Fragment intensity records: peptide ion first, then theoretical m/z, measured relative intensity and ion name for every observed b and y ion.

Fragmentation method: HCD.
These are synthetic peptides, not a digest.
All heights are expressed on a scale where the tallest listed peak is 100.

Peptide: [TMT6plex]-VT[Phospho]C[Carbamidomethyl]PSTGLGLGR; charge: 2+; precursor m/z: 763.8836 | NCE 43
175.119: 100% y1
232.140: 22% y2
329.239: 74% b1
402.246: 21% y4
515.330: 13% y5
670.283: 5% b3
673.399: 19% y7
760.431: 8% y8
857.484: 61% y9
1017.515: 37% y10

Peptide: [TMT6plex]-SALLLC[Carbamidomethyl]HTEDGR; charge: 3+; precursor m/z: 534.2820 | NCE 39
175.119: 9% y1
232.140: 75% y2
317.202: 6% b1
347.167: 11% y3
357.662: 13% y6 2+
388.239: 34% b2
437.677: 7% y7 2+
476.210: 15% y4
494.219: 2% y8 2+
501.323: 100% b3
512.794: 2% b7 2+
563.318: 2% b8 2+
577.258: 47% y5
614.407: 99% b4
685.353: 3% b10 2+
714.317: 29% y6
727.492: 35% b5
874.347: 19% y7
887.522: 11% b6
987.431: 6% y8
1100.515: 2% y9

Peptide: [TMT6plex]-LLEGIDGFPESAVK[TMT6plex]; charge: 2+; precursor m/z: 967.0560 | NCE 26
343.254: 33% b1
376.276: 51% y1
456.338: 28% b2
475.344: 15% y2
546.381: 8% y3
585.381: 47% b3
633.413: 22% y4
642.402: 13% b4
755.486: 28% b5
795.932: 3% y13 2+
859.509: 77% y6
870.513: 100% b6
927.535: 13% b7
1006.577: 7% y7
1063.599: 79% y8
1074.603: 49% b8
1178.625: 21% y9
1291.710: 4% y10
1300.699: 8% b10
1348.731: 21% y11
1387.731: 2% b11
1458.768: 4% b12
1477.774: 10% y12
1557.836: 10% b13
1590.858: 9% y13

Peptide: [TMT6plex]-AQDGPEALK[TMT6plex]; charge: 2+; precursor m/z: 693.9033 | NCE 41
301.207: 34% b1
376.276: 55% y1
429.266: 23% b2
489.360: 20% y2
544.293: 100% b3
560.397: 30% y3
601.314: 18% b4
786.492: 13% y5
827.410: 17% b6
843.514: 56% y6
898.447: 30% b7
958.541: 12% y7
1011.531: 14% b8
1086.599: 6% y8

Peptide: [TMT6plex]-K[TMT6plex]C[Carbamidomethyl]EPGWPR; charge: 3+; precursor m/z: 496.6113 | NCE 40
175.119: 50% y1
272.172: 30% y2
294.218: 8% b1 2+
306.666: 2% y5 2+
374.233: 15% b2 2+
438.754: 58% b3 2+
458.251: 5% y3
515.273: 14% y4
515.791: 85% b5 2+
587.428: 4% b1
608.831: 13% b6 2+
612.325: 100% y5
741.368: 6% y6
747.459: 1% b2
876.501: 9% b3
901.398: 20% y7
973.554: 2% b4
1030.576: 13% b5

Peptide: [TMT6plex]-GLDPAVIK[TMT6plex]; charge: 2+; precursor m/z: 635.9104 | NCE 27
287.192: 2% b1
376.276: 9% y1
400.276: 5% b2
489.360: 7% y2
515.303: 100% b3
588.428: 2% y3
683.393: 2% b5
756.518: 73% y5
782.461: 4% b6
871.545: 4% y6
895.545: 4% b7
984.629: 1% y7

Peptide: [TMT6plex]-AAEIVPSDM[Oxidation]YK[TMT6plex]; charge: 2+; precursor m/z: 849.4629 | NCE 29
301.207: 12% b1
372.244: 11% b2
376.276: 8% y1
493.247: 2% y6 2+
501.287: 30% b3
539.339: 3% y2
614.371: 49% b4
686.374: 22% y3
713.440: 100% b5
985.486: 75% y6
1012.551: 28% b8
1084.555: 19% y7
1197.639: 9% y8
1326.681: 7% y9
1397.718: 9% y10

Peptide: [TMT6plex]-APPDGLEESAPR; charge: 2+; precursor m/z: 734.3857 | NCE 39
175.119: 12% y1
272.172: 26% y2
301.207: 100% b1
343.209: 8% y3
398.260: 7% b2
430.241: 30% y4
535.759: 12% y10 2+
559.283: 17% y5
584.286: 35% y11 2+
610.340: 16% b4
667.361: 10% b5
688.326: 6% y6
780.445: 6% b6
801.410: 2% y7
858.432: 47% y8
909.488: 3% b7
973.458: 9% y9
1038.531: 2% b8
1070.511: 14% y10
1125.562: 2% b9
1167.564: 26% y11
1196.600: 1% b10
1293.652: 1% b11